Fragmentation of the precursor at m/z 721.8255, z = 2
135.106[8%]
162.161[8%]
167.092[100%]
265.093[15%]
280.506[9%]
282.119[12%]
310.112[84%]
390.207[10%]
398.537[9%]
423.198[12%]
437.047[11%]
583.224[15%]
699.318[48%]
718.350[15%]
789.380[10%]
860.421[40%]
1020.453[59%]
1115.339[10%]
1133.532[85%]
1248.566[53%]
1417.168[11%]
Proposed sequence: [Carbamidomethyl]-HDLC[Carbamidomethyl]AAAQENTR (weak, 60%); H[Carbamidomethyl]DLC[Carbamidomethyl]AAAQENTR (very weak, 30%)
Too few site-determining ions to place the modification firmly.
From protein: Stanniocalcin-2 (STC2, O76061)
Species: Homo sapiens
Peak assignments (first sequence):
a1	167.092
a2	282.119
b2	310.112
y3	390.207
b3	423.198
b4	583.224
y6	718.350
y7	789.380
y8	860.421
y9	1020.453
y10	1133.532
y11	1248.566

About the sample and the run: The biological material was derived from Homo sapiens. Conditions of this sample: strain: HEK293T; material: recombinant protein purified from conditioned medium; genotype: wild type; protein: FBN2 C-terminal fragment. Digestion of the proteins employed trypsin. MS instrument: Q Exactive | fragmentation: HCD.